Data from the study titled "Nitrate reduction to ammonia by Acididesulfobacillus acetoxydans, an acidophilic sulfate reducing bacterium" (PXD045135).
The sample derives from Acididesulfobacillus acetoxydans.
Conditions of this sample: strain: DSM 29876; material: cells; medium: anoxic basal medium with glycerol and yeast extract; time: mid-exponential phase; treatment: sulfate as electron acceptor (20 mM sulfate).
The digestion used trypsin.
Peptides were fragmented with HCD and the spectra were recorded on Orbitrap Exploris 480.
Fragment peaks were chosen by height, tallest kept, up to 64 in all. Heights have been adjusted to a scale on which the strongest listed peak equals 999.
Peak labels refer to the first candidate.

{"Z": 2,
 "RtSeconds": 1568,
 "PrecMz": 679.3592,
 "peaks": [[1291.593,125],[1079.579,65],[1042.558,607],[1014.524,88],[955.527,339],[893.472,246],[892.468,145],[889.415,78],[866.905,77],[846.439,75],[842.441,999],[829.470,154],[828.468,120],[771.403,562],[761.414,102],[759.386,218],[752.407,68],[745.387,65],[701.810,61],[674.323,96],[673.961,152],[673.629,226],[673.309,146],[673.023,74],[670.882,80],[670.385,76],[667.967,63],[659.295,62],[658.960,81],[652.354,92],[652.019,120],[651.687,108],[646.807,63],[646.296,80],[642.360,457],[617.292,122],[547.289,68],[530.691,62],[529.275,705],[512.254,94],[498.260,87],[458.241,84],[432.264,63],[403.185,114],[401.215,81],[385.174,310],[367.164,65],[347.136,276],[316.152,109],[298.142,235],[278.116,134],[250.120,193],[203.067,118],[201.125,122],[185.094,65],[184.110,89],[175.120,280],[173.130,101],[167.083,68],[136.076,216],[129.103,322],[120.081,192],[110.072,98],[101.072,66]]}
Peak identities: Q immonium = 101.07 | SI-CO internal = 173.13 | y1 = 175.12 | SI internal = 201.13 | b2 = 203.07 | b3-H2O = 298.14 | b3 = 316.15 | b4-H2O = 385.17 | b4 = 403.19 | b5-H2O = 498.26 | y4-NH3 = 512.25 | y4 = 529.28 | y5 = 642.36 | y6 = 771.40 | y7 = 842.44 | y8 = 955.53 | y9 = 1042.56
Call: DSISLAELPQER
How sure: 99%
Other possibilities: nothing close
Chemical formula: C57H96N16O22 | Error: +11.3 ppm | Explained intensity: 50% | Cleavages seen: 8 of 11 | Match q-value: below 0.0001 | Protein match: HTH-type transcriptional regulator CysL (DEACI_0679, A0A8S0X3E7) | Protein positions: 180-191 | Organism: Acididesulfobacillus acetoxydans | Precursor neutral mass: 1356.704 Da